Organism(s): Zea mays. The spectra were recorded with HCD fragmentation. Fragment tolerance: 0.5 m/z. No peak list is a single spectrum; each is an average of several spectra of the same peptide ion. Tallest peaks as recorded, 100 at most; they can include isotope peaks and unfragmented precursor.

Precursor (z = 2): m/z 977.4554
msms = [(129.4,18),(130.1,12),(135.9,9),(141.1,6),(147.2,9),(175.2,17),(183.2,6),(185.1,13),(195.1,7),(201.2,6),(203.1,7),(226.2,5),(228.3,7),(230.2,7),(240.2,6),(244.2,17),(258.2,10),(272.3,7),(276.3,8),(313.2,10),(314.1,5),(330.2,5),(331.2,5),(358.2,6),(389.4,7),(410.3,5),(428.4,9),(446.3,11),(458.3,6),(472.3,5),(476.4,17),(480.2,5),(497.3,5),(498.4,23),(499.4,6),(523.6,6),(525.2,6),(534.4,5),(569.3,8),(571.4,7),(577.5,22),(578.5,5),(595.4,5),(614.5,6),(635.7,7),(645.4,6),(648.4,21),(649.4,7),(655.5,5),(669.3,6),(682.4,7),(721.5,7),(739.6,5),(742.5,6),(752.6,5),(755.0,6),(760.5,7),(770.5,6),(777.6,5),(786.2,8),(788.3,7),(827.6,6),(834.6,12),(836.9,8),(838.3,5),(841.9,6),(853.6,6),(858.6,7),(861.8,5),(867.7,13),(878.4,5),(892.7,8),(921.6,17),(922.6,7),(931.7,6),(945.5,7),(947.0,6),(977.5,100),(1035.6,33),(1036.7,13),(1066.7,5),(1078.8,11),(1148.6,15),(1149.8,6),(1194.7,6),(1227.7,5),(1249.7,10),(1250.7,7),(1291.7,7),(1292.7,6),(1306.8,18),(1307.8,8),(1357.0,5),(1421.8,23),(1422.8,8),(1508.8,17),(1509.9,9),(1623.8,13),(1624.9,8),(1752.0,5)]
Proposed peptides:
1) TTQDSN[Deamidated]GTLNSWATSLEK (confidence 0.98)
Formula: C81H128N22O34; Intensity explained: 41%; Cleavages seen: 15 of 17; Order not fixed by the main ion series: W12-A13
Fragment ions: y1 at 147.2; y2 at 276.3; y3 at 389.4; y4 at 476.4; y5 at 577.5; y7 at 834.6; y8 at 921.6; y9 at 1035.6; y10 at 1148.6; y11 at 1249.7; y12 at 1306.8; y13 at 1421.8; y14 at 1508.8; y14^2 at 755.0; y15 at 1623.8; y16 at 1752.0; b2 at 203.1; b3 at 331.2; b4 at 446.3; y2-18 at 258.2; b2-18 at 185.1; b8-18 at 788.3; a2 at 175.2; b6 or y6 at 648.4; y5 isotope at 578.5; y8 isotope at 922.6; y9 isotope at 1036.7; y10 isotope at 1149.8; y11 isotope at 1250.7; y12 isotope at 1307.8; y13 isotope at 1422.8; y14 isotope at 1509.9; y15 isotope at 1624.9